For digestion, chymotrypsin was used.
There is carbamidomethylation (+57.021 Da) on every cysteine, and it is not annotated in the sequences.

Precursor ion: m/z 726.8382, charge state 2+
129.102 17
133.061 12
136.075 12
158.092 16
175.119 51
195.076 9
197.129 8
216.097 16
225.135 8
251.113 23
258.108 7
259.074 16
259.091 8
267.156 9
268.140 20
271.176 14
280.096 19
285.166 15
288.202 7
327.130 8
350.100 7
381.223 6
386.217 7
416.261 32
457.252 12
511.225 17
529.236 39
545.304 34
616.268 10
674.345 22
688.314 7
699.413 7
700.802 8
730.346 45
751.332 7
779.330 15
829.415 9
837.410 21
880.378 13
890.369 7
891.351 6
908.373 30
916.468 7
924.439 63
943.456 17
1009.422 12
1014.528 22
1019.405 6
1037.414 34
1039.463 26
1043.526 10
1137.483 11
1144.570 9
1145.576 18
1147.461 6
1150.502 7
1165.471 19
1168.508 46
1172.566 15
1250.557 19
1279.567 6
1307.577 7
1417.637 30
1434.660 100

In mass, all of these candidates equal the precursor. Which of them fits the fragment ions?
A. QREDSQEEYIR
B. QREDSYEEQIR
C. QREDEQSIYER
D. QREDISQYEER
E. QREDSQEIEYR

Final answer: B, QREDSYEEQIR.

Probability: 0.99
Fragment matches: 175.119 y1+, 288.202 y2+, 416.261 y3+, 545.304 y4+, 674.345 y5+, 837.410 y6+, 924.439 y7+, 1039.463 y8+, 1168.508 y9+, 285.166 b2+, 529.236 b4+, 616.268 b5+, 779.330 b6+, 908.373 b7+, 1037.414 b8+, 1165.471 b9+, 158.092 y1-NH3+, 271.176 y2-NH3+, 1150.502 y9-H2O+, 1307.577 y10-NH3+, 267.156 b2-H2O+, 268.140 b2-NH3+, 511.225 b4-H2O+, 890.369 b7-H2O+, 891.351 b7-NH3+, 1019.405 b8-H2O+, 1147.461 b9-H2O+, 386.217 a3+, 751.332 a6+, 880.378 a7+, 1009.422 a8+, 1137.483 a9+, 258.108 EQ internal, 259.091 EE internal, 136.075 imm Y